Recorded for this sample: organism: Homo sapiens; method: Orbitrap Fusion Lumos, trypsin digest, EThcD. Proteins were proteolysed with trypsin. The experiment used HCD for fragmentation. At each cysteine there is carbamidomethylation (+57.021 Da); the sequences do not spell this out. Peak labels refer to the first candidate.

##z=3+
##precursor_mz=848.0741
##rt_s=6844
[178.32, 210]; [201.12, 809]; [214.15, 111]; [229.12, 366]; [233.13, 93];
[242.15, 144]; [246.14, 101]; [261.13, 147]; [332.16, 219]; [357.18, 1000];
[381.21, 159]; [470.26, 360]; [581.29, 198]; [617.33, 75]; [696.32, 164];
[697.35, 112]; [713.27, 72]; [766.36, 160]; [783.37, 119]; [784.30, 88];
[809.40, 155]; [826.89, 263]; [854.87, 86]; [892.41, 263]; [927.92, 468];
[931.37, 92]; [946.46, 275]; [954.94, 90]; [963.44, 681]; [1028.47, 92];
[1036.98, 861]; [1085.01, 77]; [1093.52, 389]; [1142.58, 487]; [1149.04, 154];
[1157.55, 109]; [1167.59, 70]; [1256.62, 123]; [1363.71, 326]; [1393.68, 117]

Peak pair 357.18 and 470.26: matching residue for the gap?
The gap is 113.08, which matches leucine or isoleucine (L/I), residue mass 113.08.

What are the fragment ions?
[(357.18, "b3"), (1036.98, "y19++"), (201.12, "a2"), (963.44, "y18++"), (1142.58, "y10"), (927.92, "y17++"), (1093.52, "y20++"), (229.12, "b2"), (470.26, "b4"), (946.46, "y8"), (826.89, "y15++"), (892.41, "y16++"), (581.29, "y5"), (696.32, "y6"), (381.21, "y3"), (809.40, "y7"), (1149.04, "y21-NH3++"), (242.15, "internal-IQ"), (1256.62, "y11"), (783.37, "y14++"), (1393.68, "y12"), (697.35, "y12++"), (214.15, "internal-IQ-CO"), (1157.55, "y21++"), (1028.47, "y19-NH3++"), (954.94, "y18-NH3++"), (1085.01, "y20-NH3++"), (617.33, "b5")]

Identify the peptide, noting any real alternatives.
DIQLFAAMSGDHNPVHLDAEYAK 0.99

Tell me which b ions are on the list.
b2, b3, b4 and b5.

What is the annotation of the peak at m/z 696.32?
Peak m/z 696.32 -> y6: the last 6 residues (DAEYAK), charge 1+.